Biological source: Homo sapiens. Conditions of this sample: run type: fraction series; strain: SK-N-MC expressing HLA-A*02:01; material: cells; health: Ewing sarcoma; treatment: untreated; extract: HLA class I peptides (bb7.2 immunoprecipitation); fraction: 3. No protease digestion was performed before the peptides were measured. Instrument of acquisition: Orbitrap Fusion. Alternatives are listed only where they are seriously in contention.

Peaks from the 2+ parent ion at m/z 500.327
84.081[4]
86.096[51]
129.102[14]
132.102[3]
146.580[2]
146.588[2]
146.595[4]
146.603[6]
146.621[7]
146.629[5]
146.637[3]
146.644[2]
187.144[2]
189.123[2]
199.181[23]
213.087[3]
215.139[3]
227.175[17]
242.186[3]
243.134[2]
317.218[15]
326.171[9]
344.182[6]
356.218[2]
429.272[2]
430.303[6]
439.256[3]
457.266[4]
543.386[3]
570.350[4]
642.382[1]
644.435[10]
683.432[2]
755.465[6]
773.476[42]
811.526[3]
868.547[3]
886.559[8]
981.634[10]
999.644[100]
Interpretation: ILETLIKGL (99%)
Modifications: none
Explained intensity: 85%
Organism: Homo sapiens
Order not shown by the fragments: none
Peak assignments:
  84.081 imm. K-NH3
  86.096 imm. L/I
  132.102 y1
  187.144 int. TL-CO
  189.123 y2
  199.181 a2
  215.139 int. TL
  227.175 b2
  242.186 int. IK
  243.134 int. LE
  317.218 y3
  326.171 int. LET-H2O
  344.182 int. LET
  356.218 b3
  429.272 a4
  430.303 y4
  439.256 b4-H2O
  457.266 b4
  543.386 y5
  570.350 b5
  644.435 y6
  683.432 b6
  755.465 y7-H2O
  773.476 y7
  811.526 b7
  868.547 b8
  886.559 y8
  999.644 precursor